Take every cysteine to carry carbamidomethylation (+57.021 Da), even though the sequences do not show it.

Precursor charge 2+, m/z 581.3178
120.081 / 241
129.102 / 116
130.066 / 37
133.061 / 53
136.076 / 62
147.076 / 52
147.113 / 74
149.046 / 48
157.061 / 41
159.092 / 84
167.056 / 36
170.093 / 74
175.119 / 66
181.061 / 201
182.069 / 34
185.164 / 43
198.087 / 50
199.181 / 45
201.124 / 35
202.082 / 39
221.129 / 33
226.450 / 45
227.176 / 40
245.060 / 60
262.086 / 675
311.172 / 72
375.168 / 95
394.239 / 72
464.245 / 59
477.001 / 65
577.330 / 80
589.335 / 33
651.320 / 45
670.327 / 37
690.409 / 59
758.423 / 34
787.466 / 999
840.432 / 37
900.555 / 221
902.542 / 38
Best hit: NM(ox)LPLLTSTR (99%)
PTMs: oxidation on M2
Precursor mass error: -1.1 ppm
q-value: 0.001
Measured neutral mass: 1160.621 Da
Order not shown by the fragments: N1-M2, T7-T9
Ions assigned:
* 175.119 = y1
* 198.087 = b2-CH4SO
* 199.181 = int LL-CO
* 227.176 = int LL
* 245.060 = b2-NH3
* 262.086 = b2
* 311.172 = b3-CH4SO
* 375.168 = b3
* 394.239 = y7++
* 464.245 = y4
* 577.330 = y5
* 690.409 = y6
* 787.466 = y7
* 900.555 = y8

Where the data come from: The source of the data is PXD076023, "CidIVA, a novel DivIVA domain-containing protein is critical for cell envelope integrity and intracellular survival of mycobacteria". FLAG immunoprecipitation from cell lysates; reduction with TCEP, alkylation with iodoacetamide, trypsin digestion 16 h at 37 °C, C18 cleanup; LC-MS/MS on Orbitrap, Proteome Discoverer results. Conditions of this sample: organism: Mycobacterium smegmatis; material: cell lysate immunoprecipitate; treatment: anti-FLAG pull-down; time: 12 h growth. Enzyme used for proteolysis: trypsin. MS instrument: orbitrap | fragmentation: HCD.